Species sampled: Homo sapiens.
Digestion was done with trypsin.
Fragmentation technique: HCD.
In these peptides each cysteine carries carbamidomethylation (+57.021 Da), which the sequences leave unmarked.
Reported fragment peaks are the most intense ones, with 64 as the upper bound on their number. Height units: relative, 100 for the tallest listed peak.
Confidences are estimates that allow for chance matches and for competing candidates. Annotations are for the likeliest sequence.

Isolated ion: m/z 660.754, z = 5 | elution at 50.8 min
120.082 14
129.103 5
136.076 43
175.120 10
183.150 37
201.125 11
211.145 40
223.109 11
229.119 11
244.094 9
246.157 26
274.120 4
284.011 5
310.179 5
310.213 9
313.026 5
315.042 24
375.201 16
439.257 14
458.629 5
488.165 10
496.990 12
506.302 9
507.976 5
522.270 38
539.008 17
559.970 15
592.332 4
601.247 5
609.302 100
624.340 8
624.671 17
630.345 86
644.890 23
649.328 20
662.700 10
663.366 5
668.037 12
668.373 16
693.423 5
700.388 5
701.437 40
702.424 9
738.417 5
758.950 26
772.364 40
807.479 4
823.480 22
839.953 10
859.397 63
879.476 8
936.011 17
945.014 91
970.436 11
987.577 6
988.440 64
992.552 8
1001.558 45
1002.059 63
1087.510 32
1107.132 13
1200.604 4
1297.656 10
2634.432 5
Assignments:
175.120 → y1+
246.157 → y2+
375.201 → y3+
522.270 → y4+
609.302 → y5+
772.364 → y6+
859.397 → y7+
988.440 → y8+
1087.510 → y9+
1200.604 → y10+
1297.656 → y11+
649.328 → y11++
644.890 → b12++
701.437 → b13++
758.950 → b14++
506.302 → b14+++
945.014 → b17++
630.345 → b17+++
1001.558 → b18++
668.037 → b18+++
700.388 → b19+++
970.436 → y8-H2O+
936.011 → b17-H2O++
992.552 → b18-H2O++
183.150 → internal-IP-CO
201.125 → internal-ID-CO
211.145 → internal-IP
229.119 → internal-ID
244.094 → internal-QD
310.213 → internal-PLV
439.257 → internal-DIPL
488.165 → internal-DEQD
120.082 → Imm-F
136.076 → Imm-Y
668.373 → b18+++ 13C
1002.059 → b18++ 13C
Peptide candidates: {"LGRVAGKTKYTLIDEQDIPLVESYSFEAR with an M+1 precursor": 0.90}
PTMs: none
Calculated mass: 3297.7245 Da
Intensity explained: 81%
Protein match: Zinc finger MYND domain-containing protein 19 (ZMYND19, Q96E35)
Protein positions: 11-39
Taxon: Homo sapiens
Precursor neutral mass: 3298.734 Da (M+1 peak)
Residues whose order the peaks leave open: L1-L12, E15-D17